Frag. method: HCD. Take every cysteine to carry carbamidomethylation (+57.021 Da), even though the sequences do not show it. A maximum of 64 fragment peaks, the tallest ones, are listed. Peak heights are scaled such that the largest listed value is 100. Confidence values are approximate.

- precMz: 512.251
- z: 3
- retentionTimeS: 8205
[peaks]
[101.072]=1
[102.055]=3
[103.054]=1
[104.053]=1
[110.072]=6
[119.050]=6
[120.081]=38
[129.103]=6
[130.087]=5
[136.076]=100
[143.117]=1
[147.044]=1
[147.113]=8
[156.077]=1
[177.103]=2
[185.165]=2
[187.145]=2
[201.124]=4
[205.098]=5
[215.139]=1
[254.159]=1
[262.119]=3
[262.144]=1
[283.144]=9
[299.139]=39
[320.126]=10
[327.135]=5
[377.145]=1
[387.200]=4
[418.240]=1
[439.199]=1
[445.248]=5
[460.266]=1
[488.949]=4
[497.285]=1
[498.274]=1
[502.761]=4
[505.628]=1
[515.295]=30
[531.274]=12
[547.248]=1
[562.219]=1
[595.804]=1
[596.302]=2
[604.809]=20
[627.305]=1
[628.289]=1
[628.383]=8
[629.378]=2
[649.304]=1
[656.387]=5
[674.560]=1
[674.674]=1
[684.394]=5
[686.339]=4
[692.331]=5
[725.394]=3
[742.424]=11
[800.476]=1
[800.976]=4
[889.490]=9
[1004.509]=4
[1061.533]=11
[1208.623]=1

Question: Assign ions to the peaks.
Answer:
  120.081 Imm-F
  129.103 y1-18
  130.087 y1-17
  136.076 Imm-Y
  147.113 y1
  177.103 int(FG-28)
  205.098 int(FG)
  262.119 int(FN)
  262.144 y2
  299.139 a2
  320.126 int(FGD)
  327.135 b2
  377.145 int(DFN)
  418.240 y3
  445.248 y7(2+)
  497.285 y4-18
  498.274 y4-17
  502.761 y8(2+)
  515.295 y4
  531.274 y9(2+)
  595.804 y10-18(2+)
  596.302 y10-17(2+)
  604.809 y10(2+)
  628.289 b10-18(2+)
  628.383 y5
  686.339 y11(2+)
  725.394 y6-17
  742.424 y6
  889.490 y7
  1004.509 y8
  1061.533 y9
  1208.623 y10

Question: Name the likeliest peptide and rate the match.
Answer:
* YYFGDFNLPRDK - firm, 99%

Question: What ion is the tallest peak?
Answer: For m/z 136.076, the assignment is Imm-Y: the immonium ion of tyrosine.